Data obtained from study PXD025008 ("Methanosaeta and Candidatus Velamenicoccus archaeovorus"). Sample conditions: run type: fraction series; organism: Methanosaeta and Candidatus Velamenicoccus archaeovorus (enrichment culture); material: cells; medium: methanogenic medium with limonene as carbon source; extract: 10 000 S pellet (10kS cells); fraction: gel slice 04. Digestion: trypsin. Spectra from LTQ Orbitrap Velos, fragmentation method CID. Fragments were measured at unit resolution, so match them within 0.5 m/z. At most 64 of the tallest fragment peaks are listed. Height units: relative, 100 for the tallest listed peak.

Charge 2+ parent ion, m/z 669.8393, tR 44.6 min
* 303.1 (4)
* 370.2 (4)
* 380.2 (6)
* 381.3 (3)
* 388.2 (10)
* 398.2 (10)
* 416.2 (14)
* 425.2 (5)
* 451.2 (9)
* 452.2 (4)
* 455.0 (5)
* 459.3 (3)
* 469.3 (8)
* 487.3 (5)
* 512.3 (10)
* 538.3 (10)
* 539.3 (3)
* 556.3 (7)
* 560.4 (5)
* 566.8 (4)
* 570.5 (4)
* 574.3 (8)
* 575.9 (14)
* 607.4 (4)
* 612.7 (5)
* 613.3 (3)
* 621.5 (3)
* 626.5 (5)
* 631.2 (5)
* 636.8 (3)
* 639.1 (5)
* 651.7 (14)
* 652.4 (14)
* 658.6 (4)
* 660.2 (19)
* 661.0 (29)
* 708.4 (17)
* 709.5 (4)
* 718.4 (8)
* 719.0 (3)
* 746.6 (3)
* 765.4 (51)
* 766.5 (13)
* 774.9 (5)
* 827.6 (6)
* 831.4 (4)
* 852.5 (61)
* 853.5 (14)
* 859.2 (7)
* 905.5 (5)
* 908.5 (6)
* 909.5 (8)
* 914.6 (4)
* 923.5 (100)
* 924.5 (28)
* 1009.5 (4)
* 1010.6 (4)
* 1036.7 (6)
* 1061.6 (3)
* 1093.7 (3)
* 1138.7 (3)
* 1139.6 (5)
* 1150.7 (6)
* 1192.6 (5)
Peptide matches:
1. STGGIASGPVSFMK [99%]
Chemical formula: C58H95N15O19S
Mass error: -0.7 ppm
Cleavages seen: 12 of 13
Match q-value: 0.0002
Observed mass: 1337.664 Da
Residues the ladder does not order: P9-V10
Identified fragments: 303.1 b4; 388.2 a5; 398.2 b5-H2O; 416.2 b5; 425.2 y3; 459.3 a6; 469.3 b6-H2O; 487.3 b6; 512.3 y4; 538.3 y11-H2O^2+; 556.3 b7-H2O; 574.3 b7; 575.9 y12^2+; 613.3 b8-H2O; 626.5 y13^2+; 661.0 parent-H2O^2+; 708.4 y6; 709.5 y6 isotope; 765.4 y7; 766.5 y7 isotope; 827.6 b10; 852.5 y8; 853.5 y8 isotope; 905.5 y9-H2O; 914.6 b11; 923.5 y9; 924.5 y9 isotope; 1036.7 y10; 1061.6 b12; 1093.7 y11; 1150.7 y12; 1192.6 b13